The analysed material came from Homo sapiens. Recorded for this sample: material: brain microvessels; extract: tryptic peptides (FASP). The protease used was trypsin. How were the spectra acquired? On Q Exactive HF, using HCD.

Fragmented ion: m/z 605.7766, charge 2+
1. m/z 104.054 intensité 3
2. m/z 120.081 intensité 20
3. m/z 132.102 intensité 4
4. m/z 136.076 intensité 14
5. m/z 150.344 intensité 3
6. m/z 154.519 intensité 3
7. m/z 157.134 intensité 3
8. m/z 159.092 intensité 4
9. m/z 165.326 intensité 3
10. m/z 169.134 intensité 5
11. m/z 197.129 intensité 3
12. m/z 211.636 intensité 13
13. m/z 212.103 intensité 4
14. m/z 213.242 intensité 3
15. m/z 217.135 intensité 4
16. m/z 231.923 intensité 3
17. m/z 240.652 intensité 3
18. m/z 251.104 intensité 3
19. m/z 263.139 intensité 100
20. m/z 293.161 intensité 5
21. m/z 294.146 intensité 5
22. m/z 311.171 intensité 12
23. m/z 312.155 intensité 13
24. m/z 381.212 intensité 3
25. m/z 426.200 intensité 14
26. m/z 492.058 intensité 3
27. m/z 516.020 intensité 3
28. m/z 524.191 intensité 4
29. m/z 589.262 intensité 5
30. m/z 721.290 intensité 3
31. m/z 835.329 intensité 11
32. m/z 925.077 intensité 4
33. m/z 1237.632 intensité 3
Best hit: NPVDYMDLPF
Match probability: 99%
Other contenders: none in contention
Modifications: none | Monoisotopic mass: 1209.5376 Da | Bonds covered: 6 of 9 | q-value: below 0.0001 | From protein: Sorbin and SH3 domain-containing protein 1 (SORBS1, Q9BX66) | Residues: 933-942 | Measured neutral mass: 1209.539 Da
Marked peaks:
1. m/z 104.054 intensité 3 <immonium M>
2. m/z 120.081 intensité 20 <immonium F>
3. m/z 132.102 intensité 4 <?>
4. m/z 136.076 intensité 14 <immonium Y>
5. m/z 150.344 intensité 3 <?>
6. m/z 154.519 intensité 3 <?>
7. m/z 157.134 intensité 3 <?>
8. m/z 159.092 intensité 4 <?>
9. m/z 165.326 intensité 3 <?>
10. m/z 169.134 intensité 5 <int(PV-CO)>
11. m/z 197.129 intensité 3 <int(PV)>
12. m/z 211.636 intensité 13 <?>
13. m/z 212.103 intensité 4 <b2>
14. m/z 213.242 intensité 3 <?>
15. m/z 217.135 intensité 4 <?>
16. m/z 231.923 intensité 3 <?>
17. m/z 240.652 intensité 3 <?>
18. m/z 251.104 intensité 3 <?>
19. m/z 263.139 intensité 100 <y2>
20. m/z 293.161 intensité 5 <b3-H2O>
21. m/z 294.146 intensité 5 <b3-NH3>
22. m/z 311.171 intensité 12 <b3>
23. m/z 312.155 intensité 13 <int(PVD)>
24. m/z 381.212 intensité 3 <?>
25. m/z 426.200 intensité 14 <b4>
26. m/z 492.058 intensité 3 <?>
27. m/z 516.020 intensité 3 <?>
28. m/z 524.191 intensité 4 <?>
29. m/z 589.262 intensité 5 <b5>
30. m/z 721.290 intensité 3 <int(PVDYMD)>
31. m/z 835.329 intensité 11 <b7>
32. m/z 925.077 intensité 4 <?>
33. m/z 1237.632 intensité 3 <?>